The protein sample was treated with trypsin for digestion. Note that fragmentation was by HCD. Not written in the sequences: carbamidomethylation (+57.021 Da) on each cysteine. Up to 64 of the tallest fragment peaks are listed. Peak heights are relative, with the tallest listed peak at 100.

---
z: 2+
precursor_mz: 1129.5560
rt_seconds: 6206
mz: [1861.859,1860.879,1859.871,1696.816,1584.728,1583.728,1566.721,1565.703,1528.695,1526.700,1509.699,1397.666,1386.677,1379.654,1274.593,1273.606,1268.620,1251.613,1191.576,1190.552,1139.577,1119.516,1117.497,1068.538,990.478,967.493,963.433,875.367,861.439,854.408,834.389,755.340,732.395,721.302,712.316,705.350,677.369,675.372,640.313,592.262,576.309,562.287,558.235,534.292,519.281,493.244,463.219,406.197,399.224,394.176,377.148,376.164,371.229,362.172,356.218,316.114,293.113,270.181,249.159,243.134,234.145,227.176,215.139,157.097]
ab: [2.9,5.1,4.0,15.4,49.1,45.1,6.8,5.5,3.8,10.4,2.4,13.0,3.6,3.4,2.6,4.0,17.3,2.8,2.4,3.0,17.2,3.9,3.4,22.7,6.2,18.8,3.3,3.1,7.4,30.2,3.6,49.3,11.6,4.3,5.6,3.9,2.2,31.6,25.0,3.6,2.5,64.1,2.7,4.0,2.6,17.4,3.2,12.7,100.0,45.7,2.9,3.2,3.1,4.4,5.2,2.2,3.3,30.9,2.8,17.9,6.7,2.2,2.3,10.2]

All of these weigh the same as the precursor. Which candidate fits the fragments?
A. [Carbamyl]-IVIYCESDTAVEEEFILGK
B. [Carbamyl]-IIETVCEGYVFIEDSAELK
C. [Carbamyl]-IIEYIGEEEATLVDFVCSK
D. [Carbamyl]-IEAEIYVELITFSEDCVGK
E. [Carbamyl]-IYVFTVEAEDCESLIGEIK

Answer: C

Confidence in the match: almost certain
Fragment assignments: 399.224 (b3) | 562.287 (b4) | 755.340 (y6) | 1584.728 (y14 13C) | 394.176 (y3) | 1583.728 (y14) | 675.372 (b5) | 270.181 (b2) | 854.408 (y7) | 640.313 (y5) | 1068.538 (y9) | 967.493 (y8) | 243.134 (int(IE)) | 493.244 (y4) | 1268.620 (y11) | 1139.577 (y10) | 1696.816 (y15) | 1397.666 (y12) | 406.197 (int(IEY)) | 732.395 (b6) | 1526.700 (y13) | 157.097 (b1) | 861.439 (b7) | 234.145 (y2) | 990.478 (b8) | 1565.703 (y14-H2O) | 1860.879 (y16 13C) | 362.172 (int(VDF)) | 534.292 (a4) | 1273.606 (b11-H2O) | 1859.871 (y16) | 1119.516 (b9) | 1386.677 (b12-H2O) | 1379.654 (y12-H2O) | 293.113 (int(EY)) | 463.219 (int(EYIG)) | 376.164 (y3-H2O) | 371.229 (a3) | 1190.552 (b10) | 377.148 (y3-NH3) | 519.281 (int(IEYI)) | 215.139 (int(TL)) | 316.114 (int(GEE))